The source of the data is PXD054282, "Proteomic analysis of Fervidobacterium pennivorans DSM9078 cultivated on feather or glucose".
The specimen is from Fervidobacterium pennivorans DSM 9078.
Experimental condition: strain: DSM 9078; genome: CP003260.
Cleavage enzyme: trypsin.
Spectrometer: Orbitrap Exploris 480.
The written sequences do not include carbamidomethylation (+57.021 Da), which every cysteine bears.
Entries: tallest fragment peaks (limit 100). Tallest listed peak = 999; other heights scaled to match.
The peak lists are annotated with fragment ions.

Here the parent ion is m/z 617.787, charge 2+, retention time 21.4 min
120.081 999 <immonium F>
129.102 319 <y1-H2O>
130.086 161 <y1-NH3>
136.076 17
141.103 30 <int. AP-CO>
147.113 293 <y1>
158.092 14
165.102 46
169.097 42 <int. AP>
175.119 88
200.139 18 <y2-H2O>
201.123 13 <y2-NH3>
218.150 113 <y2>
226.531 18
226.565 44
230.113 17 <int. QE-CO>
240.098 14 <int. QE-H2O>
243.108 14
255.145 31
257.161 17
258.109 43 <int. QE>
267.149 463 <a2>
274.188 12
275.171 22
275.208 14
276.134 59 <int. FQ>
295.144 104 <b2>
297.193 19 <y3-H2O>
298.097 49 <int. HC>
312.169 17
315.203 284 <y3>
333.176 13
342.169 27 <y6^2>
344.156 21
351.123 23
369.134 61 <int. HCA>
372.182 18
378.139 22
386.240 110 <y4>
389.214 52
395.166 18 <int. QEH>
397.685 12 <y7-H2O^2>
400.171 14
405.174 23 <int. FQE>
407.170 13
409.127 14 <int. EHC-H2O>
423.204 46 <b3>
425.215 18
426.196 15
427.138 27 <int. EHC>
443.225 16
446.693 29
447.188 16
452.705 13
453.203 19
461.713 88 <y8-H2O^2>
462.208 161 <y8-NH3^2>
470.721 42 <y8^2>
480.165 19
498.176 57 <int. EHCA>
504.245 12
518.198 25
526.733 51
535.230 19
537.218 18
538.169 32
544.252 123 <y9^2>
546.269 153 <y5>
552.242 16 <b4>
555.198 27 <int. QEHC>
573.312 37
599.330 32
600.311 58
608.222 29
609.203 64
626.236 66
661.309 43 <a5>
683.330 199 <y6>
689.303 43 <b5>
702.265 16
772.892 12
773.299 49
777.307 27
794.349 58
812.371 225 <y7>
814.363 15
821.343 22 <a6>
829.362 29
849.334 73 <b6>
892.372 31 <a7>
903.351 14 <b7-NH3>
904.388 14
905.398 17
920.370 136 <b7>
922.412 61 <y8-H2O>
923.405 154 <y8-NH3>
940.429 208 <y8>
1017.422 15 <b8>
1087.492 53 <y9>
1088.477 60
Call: FFQEHCAPAK
Estimated probability: 0.99
Chemical formula: C56H79N15O15S; Calculated mass: 1233.5601 Da; Explained intensity: 79%; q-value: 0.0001; Protein match: Alanine racemase (Ferpe_1270, H9UCV7); Taxon: Fervidobacterium pennivorans; Residues the ladder does not order: none